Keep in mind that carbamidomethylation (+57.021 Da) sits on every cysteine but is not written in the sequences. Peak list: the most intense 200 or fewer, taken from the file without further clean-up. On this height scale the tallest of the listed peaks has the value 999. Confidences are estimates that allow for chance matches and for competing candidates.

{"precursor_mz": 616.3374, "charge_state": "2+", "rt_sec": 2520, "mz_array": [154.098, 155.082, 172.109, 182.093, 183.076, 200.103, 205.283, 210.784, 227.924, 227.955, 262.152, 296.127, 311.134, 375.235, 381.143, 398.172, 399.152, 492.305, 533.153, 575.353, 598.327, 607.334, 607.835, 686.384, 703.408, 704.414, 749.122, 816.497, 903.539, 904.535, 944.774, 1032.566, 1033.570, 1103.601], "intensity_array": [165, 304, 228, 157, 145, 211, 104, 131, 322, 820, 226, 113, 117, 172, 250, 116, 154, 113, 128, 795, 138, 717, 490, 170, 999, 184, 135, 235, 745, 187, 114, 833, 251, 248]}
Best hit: QAESLQSLLSR, 99%
Calculated mass: 1230.6568 Da
Bonds covered: 8 of 10
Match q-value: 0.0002
Precursor neutral mass: 1230.660 Da
Residues whose order the peaks leave open: S7-L8, S10-R11
Assignments: 172.109 = a2 | 182.093 = b2-18 | 183.076 = b2-17 | 200.103 = b2 | 262.152 = y2 | 311.134 = b3-18 | 375.235 = y3 | 398.172 = b4-18 | 399.152 = b4-17 | 575.353 = y5 | 607.334 = precursor-18(2+) | 607.835 = precursor-18(2+) 13C | 686.384 = y6-17 | 703.408 = y6 | 704.414 = y6 13C | 816.497 = y7 | 903.539 = y8 | 904.535 = y8 13C | 1032.566 = y9 | 1033.570 = y9 13C | 1103.601 = y10

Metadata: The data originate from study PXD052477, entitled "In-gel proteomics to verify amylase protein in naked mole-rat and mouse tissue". Organisms in this study: Mus musculus and Heterocephalus glaber. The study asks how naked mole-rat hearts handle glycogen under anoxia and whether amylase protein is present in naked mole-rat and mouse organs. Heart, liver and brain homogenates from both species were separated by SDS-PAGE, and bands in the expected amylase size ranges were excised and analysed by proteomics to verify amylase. Digested with trypsin. The fragmentation method was HCD, and the measurements were made on Orbitrap Exploris 480.